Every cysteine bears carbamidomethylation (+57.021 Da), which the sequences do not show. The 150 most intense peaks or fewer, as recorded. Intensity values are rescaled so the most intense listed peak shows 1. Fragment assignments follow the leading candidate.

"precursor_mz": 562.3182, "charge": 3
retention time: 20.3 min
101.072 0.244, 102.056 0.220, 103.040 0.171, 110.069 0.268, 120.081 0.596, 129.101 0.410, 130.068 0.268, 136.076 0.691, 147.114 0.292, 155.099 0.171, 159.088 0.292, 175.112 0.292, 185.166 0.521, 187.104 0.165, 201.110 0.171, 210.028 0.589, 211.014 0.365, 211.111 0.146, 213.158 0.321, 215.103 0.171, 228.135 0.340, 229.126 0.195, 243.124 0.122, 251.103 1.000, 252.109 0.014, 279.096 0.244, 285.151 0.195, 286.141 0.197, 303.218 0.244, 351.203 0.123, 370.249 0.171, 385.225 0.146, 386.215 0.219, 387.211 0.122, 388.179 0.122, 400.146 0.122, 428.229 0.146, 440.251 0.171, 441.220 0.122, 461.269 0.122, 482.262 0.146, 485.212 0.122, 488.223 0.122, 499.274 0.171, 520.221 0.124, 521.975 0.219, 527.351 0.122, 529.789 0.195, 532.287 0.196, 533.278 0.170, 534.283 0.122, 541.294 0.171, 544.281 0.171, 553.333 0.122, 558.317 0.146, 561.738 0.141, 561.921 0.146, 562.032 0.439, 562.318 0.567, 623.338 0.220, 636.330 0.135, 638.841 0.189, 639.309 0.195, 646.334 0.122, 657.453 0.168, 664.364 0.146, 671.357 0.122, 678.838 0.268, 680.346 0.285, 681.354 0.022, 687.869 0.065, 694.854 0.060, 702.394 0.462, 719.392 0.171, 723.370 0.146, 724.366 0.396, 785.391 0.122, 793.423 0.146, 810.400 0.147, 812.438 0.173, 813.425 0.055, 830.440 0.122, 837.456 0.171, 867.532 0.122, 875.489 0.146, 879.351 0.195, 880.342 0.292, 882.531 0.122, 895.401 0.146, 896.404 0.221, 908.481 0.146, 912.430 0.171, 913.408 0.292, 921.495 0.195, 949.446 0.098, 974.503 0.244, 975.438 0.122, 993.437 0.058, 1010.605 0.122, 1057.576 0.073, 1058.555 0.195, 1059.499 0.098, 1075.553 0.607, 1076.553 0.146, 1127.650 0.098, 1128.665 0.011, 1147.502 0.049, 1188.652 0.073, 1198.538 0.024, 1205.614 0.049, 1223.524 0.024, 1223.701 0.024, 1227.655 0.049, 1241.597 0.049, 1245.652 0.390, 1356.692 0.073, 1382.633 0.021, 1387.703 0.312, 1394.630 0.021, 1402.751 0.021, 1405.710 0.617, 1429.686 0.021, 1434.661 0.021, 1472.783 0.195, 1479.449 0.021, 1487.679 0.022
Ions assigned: 147.114 (y1 +K); 385.225 (y3 +HT); 532.287 (y4 +F); 702.394 (y6 +GL); 830.440 (y7 +Q); 974.503 (y9 +GS); 1075.553 (y10 +T); 1188.652 (y11 +I); 1245.652 (y12 +G); 623.338 (y12++); 1472.783 (y14 +VQ); 793.423 (y15++ +I); 213.158 (b2 +VI); 719.392 (b14++); 129.101 (y1-H2O); 812.438 (y7-H2O); 813.425 (y7-NH3); 1227.655 (y12-H2O); 1356.692 (y13-NH3); 678.838 (y13-NH3++); 185.166 (a2); 562.318 (prec+++); 101.072 (imm(Q)); 110.069 (imm(H)); 120.081 (imm(F)); 1076.553 (y10 iso1)
Proposed sequence: VIVQGITGSQGLFHTK
Confidence in the match: high, 99%
Modifications: none | Elemental formula: C76H125N21O22 | Theoretical neutral mass: 1683.9308 Da | Share of listed intensity explained: 29% | Backbone bonds with an ion: 12 of 15 | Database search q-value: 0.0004 | Protein: Succinate--CoA ligase [ADP-forming] subunit alpha (sucD, A0AB35P4F7) | Species: Bacillus thuringiensis | Observed mass: 1683.933 Da | Order not shown by the fragments: V3-Q4, G8-S9, G11-L12
Further peaks fit a co-eluting peptide: VDALSGEVFGK/2 at m/z 561.30, with 215.103 (b2); 286.141 (b3); 351.203 (y3); 636.330 (y6); 723.370 (y7)

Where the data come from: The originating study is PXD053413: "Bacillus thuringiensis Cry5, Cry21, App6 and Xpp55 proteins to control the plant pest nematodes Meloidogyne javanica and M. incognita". In terms of species, the sample is from Bacillus thuringiensis. Protein (10 µg) reduced with DTT, alkylated with iodoacetamide, trypsin digested; nanoLC on C18 (7–40% acetonitrile, 20 min) with data-dependent acquisition on a TripleTOF 6600plus. Cleavage enzyme: trypsin. Analysis was carried out on TripleTOF 6600.